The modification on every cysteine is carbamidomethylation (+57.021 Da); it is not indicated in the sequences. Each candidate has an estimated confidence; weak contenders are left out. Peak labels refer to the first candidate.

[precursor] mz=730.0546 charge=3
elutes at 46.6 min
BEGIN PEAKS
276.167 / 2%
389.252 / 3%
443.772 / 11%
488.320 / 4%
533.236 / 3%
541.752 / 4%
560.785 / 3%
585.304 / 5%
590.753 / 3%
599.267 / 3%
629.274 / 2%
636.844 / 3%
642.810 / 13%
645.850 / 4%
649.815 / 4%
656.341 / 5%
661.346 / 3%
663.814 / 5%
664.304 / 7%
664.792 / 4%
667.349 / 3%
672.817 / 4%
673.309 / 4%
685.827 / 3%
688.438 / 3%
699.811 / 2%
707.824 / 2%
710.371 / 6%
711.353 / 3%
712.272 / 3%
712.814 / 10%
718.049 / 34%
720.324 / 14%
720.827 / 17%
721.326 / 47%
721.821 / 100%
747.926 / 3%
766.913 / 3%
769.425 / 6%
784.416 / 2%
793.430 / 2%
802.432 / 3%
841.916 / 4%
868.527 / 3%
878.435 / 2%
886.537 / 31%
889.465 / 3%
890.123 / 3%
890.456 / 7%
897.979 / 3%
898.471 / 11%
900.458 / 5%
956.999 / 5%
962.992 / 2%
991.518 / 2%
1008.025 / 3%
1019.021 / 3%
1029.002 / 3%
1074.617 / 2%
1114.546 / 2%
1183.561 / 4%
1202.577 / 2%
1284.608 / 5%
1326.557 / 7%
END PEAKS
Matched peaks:
276.167	y2 +TR
389.252	y3 +L
488.320	y4 +V
688.438	y6 +SL
886.537	y8 +PT
443.772	y8 2+
1074.617	y10 +ST
645.850	y12 2+ +SE
710.371	y13 2+ +E
766.913	y14 2+ +L
802.432	y15 2+ +A
585.304	b5
656.341	b6 +A
769.425	b7 +L
898.471	b8 +E
1114.546	b10 +SE
868.527	y8-H2O
636.844	y12-H2O 2+
793.430	y15-H2O 2+
1183.561	b11-H2O
1284.608	b12-H2O
Putative peptide: VAWEVALESESTPTSLVLTR
Chance of being right: 0.99
Other possibilities: n/a
Mods: none; Bonds covered: 10 of 19; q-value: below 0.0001; Taxon: Staphylococcus aureus; Measured neutral mass: 2187.142 Da; Residues whose order the peaks leave open: V1-V5, S9-E10, S11-T12, P13-T14, S15-L16, T19-R20

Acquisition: Sample origin: Staphylococcus aureus. The sample: strain: USA300 JE2; material: cells; medium: tryptic soy agar with 100 mM MgCl2; time: 24 h growth; extract: streptavidin enrichment of probe-labelled proteins. Protease for the digest: trypsin. MS/MS on LTQ Orbitrap, fragmentation by CID.